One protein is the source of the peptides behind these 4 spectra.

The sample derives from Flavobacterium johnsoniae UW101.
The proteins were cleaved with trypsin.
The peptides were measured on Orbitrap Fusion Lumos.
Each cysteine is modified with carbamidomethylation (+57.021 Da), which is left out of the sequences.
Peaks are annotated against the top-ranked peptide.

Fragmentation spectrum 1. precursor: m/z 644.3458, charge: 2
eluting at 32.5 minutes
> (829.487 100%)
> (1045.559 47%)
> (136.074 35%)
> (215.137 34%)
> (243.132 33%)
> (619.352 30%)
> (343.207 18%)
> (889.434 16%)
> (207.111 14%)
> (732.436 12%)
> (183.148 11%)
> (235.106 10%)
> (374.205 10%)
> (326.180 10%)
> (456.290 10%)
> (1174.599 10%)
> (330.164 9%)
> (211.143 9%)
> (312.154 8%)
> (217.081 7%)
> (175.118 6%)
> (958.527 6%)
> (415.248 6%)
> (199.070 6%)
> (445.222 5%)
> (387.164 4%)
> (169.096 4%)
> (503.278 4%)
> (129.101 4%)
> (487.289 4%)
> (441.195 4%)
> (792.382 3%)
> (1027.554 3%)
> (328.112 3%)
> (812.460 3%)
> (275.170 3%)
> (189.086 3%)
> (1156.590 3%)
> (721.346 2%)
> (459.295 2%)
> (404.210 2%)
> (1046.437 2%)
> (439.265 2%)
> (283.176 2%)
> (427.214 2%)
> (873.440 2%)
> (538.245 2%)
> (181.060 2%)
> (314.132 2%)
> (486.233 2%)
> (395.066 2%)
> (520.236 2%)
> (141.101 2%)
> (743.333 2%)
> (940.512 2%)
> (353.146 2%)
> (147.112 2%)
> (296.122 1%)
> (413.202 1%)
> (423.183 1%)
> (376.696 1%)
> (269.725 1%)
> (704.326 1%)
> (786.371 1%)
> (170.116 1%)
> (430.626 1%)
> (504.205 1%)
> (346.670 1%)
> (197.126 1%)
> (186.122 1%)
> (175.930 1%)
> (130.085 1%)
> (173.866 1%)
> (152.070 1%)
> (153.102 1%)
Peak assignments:
175.118: y1
343.207: y3
456.290: y4
619.352: y5
732.436: y6
829.487: y7
415.248: y7 2+
958.527: y8
1045.559: y9
1174.599: y10
243.132: b2
330.164: b3
326.180: y3-NH3
439.265: y4-NH3
812.460: y7-NH3
940.512: y8-H2O
1027.554: y9-H2O
1156.590: y10-H2O
312.154: b3-H2O
441.195: b4-H2O
538.245: b5-H2O
215.137: a2
141.101: int PA-CO
169.096: int PA
183.148: int PI-CO
189.086: int ES-CO
199.070: int ES-H2O
211.143: int PI
217.081: int ES
296.122: int SEP-H2O
314.132: int SEP
374.205: int PIY
427.214: int SEPI
487.289: int PIYL
136.074: immonium Y
Candidates, best first:
- IESEPIYLPAR (0.99)

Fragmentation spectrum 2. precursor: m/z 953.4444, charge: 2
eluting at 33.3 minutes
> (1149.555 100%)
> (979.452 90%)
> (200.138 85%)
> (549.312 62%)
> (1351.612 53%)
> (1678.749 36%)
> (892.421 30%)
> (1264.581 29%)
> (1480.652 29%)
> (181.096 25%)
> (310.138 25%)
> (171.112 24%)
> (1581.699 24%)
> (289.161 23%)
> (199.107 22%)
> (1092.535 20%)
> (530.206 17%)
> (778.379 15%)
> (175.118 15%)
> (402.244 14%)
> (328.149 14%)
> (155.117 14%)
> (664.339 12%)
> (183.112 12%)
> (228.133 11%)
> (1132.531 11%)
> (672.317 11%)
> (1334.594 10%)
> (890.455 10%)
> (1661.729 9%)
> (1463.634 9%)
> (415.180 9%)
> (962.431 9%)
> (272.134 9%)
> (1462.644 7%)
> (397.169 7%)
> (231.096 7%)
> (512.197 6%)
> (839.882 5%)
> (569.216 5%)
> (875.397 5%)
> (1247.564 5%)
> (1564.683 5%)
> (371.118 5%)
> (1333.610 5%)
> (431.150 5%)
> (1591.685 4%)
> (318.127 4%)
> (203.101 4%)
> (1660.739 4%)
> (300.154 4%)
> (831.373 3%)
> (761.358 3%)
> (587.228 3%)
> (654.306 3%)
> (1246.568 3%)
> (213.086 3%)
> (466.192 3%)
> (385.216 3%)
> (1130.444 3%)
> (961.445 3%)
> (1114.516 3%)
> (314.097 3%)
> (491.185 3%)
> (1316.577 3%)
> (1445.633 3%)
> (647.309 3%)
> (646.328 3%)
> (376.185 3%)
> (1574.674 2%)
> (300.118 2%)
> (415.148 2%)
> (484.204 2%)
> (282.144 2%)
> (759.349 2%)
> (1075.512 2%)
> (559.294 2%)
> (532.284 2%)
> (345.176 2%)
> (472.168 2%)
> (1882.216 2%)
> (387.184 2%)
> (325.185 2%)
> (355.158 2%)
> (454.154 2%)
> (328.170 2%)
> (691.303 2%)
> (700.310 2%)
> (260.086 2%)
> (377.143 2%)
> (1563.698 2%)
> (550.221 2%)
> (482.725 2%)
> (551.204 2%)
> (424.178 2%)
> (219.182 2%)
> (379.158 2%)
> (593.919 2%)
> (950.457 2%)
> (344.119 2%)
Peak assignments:
175.118: y1
289.161: y2
402.244: y3
549.312: y4
664.339: y5
778.379: y6
892.421: y7
979.452: y8
1092.535: y9
1149.555: y10
1264.581: y11
1351.612: y12
1480.652: y13
1581.699: y14
1678.749: y15
839.882: y15 2+
228.133: b2
325.185: b3
272.134: y2-NH3
385.216: y3-NH3
532.284: y4-NH3
646.328: y5-H2O
647.309: y5-NH3
761.358: y6-NH3
875.397: y7-NH3
961.445: y8-H2O
962.431: y8-NH3
1075.512: y9-NH3
1132.531: y10-NH3
1246.568: y11-H2O
1247.564: y11-NH3
1333.610: y12-H2O
1334.594: y12-NH3
1462.644: y13-H2O
1463.634: y13-NH3
1563.698: y14-H2O
1564.683: y14-NH3
1660.739: y15-H2O
1661.729: y15-NH3
831.373: y15-NH3 2+
200.138: a2
171.112: int GL
181.096: int PT-H2O
199.107: int PT
203.101: int TE-CO
213.086: int TE-H2O
231.096: int TE
260.086: int SDG
300.118: int TES-H2O
310.138: int PTE-H2O
318.127: int TES
328.149: int PTE
344.119: int NND
376.185: int DFI
377.143: int NDF
415.180: int PTES
431.150: int SNND
491.185: int NNDF
530.206: int PTESD
587.228: int PTESDG
Candidates, best first:
- NIPTESDGLSNNDFINR (0.99)

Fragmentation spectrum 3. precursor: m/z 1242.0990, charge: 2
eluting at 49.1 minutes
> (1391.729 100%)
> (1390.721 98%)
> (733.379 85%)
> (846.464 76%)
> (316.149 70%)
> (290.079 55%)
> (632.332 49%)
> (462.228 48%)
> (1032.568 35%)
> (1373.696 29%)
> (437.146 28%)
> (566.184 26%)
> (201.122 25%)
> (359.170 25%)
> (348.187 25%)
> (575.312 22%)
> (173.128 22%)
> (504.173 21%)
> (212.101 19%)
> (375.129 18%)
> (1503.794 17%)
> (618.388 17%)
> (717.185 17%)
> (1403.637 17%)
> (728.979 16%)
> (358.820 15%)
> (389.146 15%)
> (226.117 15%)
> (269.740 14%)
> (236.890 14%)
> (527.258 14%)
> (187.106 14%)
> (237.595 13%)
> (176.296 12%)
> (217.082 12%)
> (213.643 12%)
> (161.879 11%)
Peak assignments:
348.187: y4
462.228: y5
575.312: y6
632.332: y7
733.379: y8
846.464: y9
1032.568: y11
1390.721: y14
201.122: b2
316.149: b3
187.106: y2-NH3
1373.696: y14-NH3
173.128: a2
212.101: int PN
290.079: int CE
359.170: int PNF
375.129: int DVC
389.146: int VCE
437.146: int CEF
504.173: int DVCE
566.184: int CEFE
1391.729: y14 iso1
Candidates, best first:
- SIDVCEFELPNFSVLTGLNGSGK (0.99)

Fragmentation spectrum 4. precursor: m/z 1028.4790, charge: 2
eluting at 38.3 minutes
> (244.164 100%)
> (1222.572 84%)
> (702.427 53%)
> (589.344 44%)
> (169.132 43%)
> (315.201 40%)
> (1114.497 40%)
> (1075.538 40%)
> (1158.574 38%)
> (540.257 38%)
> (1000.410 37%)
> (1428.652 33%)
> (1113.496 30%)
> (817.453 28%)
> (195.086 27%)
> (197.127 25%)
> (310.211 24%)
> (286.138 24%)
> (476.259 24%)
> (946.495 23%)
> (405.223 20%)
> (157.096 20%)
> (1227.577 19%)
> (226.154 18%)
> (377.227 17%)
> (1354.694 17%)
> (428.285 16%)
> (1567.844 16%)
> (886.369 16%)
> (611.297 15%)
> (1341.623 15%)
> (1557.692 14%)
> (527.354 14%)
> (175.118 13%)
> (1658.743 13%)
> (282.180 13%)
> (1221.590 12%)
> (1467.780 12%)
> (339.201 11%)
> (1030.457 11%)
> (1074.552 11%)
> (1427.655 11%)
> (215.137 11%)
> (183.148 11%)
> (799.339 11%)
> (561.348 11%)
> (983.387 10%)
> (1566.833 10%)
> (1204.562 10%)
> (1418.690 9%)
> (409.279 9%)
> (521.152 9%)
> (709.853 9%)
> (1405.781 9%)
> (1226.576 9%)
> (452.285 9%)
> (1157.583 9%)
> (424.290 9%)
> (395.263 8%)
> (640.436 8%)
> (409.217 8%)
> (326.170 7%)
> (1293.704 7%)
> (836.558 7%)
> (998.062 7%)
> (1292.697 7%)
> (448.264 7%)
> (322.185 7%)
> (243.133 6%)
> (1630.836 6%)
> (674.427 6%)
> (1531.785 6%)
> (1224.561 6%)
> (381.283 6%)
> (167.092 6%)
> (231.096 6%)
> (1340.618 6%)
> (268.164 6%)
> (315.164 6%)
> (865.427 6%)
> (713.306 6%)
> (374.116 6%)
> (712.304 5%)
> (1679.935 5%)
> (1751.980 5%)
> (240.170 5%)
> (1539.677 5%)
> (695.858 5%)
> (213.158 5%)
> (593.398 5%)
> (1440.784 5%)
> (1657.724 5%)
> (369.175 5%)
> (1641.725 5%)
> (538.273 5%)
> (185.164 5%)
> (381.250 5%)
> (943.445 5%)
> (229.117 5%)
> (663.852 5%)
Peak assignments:
175.118: y1
322.185: y2
409.217: y3
540.257: y4
712.304: y6
799.339: y7
886.369: y8
1000.410: y9
1113.496: y10
1226.576: y11
1340.618: y12
1427.655: y13
157.096: b2
286.138: b3
983.387: y9-NH3
1539.677: y14-NH3
611.297: b6-H2O
1114.497: y10 iso1
Candidates, best first:
- GVELTESNLINSSGDMSFR (0.99)

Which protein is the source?
AAA ATPase (Fjoh_4877, A5FA88).

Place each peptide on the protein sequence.
SIDVCEFELPNFSVLTGLNGSGK (12-34), GVELTESNLINSSGDMSFR (102-120), NIPTESDGLSNNDFINR (185-201), IESEPIYLPAR (394-404).

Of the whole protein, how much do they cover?
12% coverage, from 70 of 591 residues.